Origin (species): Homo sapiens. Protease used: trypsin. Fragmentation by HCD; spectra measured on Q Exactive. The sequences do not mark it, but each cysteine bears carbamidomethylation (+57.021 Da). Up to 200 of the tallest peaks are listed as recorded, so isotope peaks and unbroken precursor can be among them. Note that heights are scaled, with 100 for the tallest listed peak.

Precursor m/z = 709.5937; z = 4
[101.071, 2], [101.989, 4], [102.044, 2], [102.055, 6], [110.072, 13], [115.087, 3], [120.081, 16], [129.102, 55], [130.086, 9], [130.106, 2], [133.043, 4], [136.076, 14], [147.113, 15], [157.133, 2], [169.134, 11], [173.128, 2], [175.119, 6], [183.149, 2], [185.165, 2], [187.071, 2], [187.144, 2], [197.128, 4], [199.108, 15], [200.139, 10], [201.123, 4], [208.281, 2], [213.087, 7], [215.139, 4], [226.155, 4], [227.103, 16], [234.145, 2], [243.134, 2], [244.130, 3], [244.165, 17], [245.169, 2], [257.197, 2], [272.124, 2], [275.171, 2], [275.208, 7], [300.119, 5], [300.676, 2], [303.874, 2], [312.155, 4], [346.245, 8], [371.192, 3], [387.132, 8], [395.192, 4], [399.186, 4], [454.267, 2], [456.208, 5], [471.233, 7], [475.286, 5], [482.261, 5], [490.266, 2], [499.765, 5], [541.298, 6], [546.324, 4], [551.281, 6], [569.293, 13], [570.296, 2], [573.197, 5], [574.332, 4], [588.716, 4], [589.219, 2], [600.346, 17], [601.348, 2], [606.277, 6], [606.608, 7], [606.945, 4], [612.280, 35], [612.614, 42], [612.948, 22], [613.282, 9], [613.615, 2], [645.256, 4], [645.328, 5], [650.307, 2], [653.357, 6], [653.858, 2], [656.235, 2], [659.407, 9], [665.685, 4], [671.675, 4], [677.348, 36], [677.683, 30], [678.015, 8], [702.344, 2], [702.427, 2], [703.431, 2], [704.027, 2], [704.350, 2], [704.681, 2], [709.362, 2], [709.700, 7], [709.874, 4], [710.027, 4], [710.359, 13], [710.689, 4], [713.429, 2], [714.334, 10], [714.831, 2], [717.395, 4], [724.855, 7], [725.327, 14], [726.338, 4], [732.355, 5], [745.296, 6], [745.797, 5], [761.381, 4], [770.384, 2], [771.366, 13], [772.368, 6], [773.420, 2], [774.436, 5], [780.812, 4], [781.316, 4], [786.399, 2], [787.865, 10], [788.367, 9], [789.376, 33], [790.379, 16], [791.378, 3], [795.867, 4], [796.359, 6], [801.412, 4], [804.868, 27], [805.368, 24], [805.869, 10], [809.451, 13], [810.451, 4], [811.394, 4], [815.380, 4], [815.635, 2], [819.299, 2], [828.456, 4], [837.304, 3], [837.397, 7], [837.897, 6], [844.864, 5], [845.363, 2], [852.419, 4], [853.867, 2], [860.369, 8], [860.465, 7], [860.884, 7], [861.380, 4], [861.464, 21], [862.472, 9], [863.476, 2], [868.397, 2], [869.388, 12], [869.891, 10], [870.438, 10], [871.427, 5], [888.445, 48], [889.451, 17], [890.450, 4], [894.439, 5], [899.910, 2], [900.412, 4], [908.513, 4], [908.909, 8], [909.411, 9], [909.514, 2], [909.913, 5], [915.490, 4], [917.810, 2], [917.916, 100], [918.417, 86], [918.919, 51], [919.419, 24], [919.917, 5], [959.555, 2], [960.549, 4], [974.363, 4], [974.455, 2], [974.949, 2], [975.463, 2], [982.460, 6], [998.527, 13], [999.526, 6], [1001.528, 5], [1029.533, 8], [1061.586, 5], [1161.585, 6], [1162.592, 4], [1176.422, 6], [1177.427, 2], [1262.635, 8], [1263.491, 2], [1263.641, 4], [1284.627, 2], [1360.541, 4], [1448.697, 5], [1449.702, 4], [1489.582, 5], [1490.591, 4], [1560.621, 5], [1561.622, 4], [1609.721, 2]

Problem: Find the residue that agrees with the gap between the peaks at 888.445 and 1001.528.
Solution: The separation is 113.083, consistent with leucine or isoleucine (L/I) at residue mass 113.084.

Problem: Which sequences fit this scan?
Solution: SPDVGLYGVIPECGETYHSDLAEAKK - 0.98

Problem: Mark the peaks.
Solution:
917.916: y16++
918.417: y16++ 13C
129.102: y1-H2O
918.919: y16++ 13C2
888.445: b9
612.614: y16+++ 13C
612.280: y16+++
789.376: b8
804.868: y14++
919.419: y16++ 13C3
805.368: y14++ 13C
612.948: y16+++ 13C2
861.464: y8
889.451: b9 13C
227.103: PE internal
790.379: b8 13C
147.113: y1
199.108: PE-CO internal
136.076: Y immonium
569.293: b6
998.527: y9
771.366: b8-H2O
110.072: H immonium
869.388: y15++
200.139: AK internal
869.891: y15++ 13C
805.869: y14++ 13C2
870.438: b9-H2O
130.086: y1-NH3
862.472: y8 13C
613.282: y16+++ 13C3
909.411: y16-H2O++ 13C
659.407: y6
346.245: y3
908.909: y16-H2O++
387.132: PEC internal
1262.635: y11
275.208: y2
213.087: PD internal
860.884: y15-NH3++
724.855: y13++
541.298: a6
772.368: b8-H2O 13C
796.359: y14-NH3++
102.055: E immonium
1161.585: y10
551.281: b6-H2O
999.526: y9 13C
732.355: b7
573.197: PECGE internal
499.765: y9++
774.436: y7
1448.697: y13
482.261: PDVGL internal
1001.528: b10
456.208: b5
300.119: b3
645.328: PDVGLY internal
475.286: y4
909.913: y16-H2O++ 13C2
1162.592: y10 13C
1449.702: y13 13C
890.450: b9 13C2
399.186: b4
546.324: y5
861.380: y15-NH3++ 13C
1263.641: y11 13C
133.043: C(cam) immonium
761.381: a8
795.867: y14-H2O++
312.155: PDV internal
791.378: b8 13C2
371.192: a4
257.197: y2-H2O
974.455: y17++
130.106: y1-H2O 13C
974.949: y17++ 13C
187.071: GE internal
863.476: y8 13C2
570.296: b6 13C
272.124: a3